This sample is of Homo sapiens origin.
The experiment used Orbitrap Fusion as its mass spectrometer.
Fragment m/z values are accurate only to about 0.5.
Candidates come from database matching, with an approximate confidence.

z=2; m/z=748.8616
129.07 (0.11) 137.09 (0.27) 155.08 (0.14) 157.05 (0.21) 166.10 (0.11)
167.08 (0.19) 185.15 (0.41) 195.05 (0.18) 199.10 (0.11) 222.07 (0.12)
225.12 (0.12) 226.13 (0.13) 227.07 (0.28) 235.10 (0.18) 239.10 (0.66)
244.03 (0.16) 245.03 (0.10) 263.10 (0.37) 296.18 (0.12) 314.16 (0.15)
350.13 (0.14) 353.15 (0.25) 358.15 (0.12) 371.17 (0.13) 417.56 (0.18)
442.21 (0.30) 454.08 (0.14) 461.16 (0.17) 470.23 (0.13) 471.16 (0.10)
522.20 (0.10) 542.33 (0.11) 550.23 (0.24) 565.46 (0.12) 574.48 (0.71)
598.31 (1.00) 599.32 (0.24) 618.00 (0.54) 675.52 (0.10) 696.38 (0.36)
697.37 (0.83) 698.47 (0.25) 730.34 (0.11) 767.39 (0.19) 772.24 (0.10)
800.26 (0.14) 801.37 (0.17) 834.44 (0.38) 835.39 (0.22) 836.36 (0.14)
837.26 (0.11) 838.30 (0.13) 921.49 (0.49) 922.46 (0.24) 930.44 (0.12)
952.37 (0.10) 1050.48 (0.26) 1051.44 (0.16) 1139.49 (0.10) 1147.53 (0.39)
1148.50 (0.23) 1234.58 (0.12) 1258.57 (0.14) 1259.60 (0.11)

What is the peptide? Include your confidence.
FDSPESHVGVAWR(+10)
Reliability: confident, 99%

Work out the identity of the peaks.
[(167.08, "y1-H2O"), (185.15, "y1"), (235.10, "a2"), (263.10, "b2"), (350.13, "b3"), (353.15, "y2-H2O"), (371.17, "y2"), (442.21, "y3"), (574.48, "y10++"), (598.31, "y5"), (599.32, "y5 13C"), (618.00, "y11++"), (675.52, "y12++"), (697.37, "y6"), (698.47, "y6 13C"), (800.26, "b7"), (834.44, "y7"), (835.39, "y7 13C"), (921.49, "y8"), (922.46, "y8 13C"), (1050.48, "y9"), (1051.44, "y9 13C"), (1147.53, "y10"), (1148.50, "y10 13C"), (1234.58, "y11")]

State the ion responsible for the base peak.
m/z 598.31 is due to y5, that is, the last 5 residues (GVAWR), charge 1+.

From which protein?
Cystathionine beta-synthase (CBS, P35520), residues 197 to 209.

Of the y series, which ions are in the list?
y1, y2, y3, y5, y6, y7, y8, y9, y10, y11 and y12.